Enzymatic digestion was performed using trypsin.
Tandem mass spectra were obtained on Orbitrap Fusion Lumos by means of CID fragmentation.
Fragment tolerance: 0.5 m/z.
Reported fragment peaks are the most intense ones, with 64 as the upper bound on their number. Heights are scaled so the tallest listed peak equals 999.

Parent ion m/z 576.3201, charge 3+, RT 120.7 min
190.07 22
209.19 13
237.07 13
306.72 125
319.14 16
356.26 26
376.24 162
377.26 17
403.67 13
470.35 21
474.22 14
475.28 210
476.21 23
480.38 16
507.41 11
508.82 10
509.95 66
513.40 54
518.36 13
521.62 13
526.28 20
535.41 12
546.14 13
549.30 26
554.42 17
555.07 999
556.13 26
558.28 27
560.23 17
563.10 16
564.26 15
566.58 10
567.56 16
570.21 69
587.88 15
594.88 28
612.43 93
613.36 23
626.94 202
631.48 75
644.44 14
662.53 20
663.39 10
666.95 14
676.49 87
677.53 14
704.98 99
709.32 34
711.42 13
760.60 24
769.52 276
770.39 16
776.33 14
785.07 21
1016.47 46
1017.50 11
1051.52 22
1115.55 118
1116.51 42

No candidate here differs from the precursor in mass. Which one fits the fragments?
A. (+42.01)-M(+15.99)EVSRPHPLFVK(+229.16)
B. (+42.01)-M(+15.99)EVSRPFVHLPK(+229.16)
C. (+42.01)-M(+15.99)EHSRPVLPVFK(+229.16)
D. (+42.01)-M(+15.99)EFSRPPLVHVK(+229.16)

The peptide is (+42.01)-M(+15.99)EFSRPPLVHVK(+229.16) (D). Matched b and y fragment ions: 8 for A, 7 for B, 6 for C and 21 for D.

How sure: 0.99
Peaks accounted for: 769.52 [y11++]; 475.28 [y2]; 626.94 [b10++]; 376.24 [y1]; 306.72 [y3++]; 1115.55 [b9]; 704.98 [y10++]; 612.43 [y3]; 676.49 [b11++]; 631.48 [y9++]; 509.95 [y7++]; 513.40 [y11+++]; 1016.47 [b8]; 1116.51 [b9 iso1]; 709.32 [b5]; 558.28 [b9++]; 549.30 [b9-H2O++]; 356.26 [y4++]; 760.60 [y11-H2O++]; 613.36 [y3 iso1]; 476.21 [y2 iso1]; 190.07 [b1]; 470.35 [y10+++]; 377.26 [y1 iso1]; 1017.50 [b8 iso1]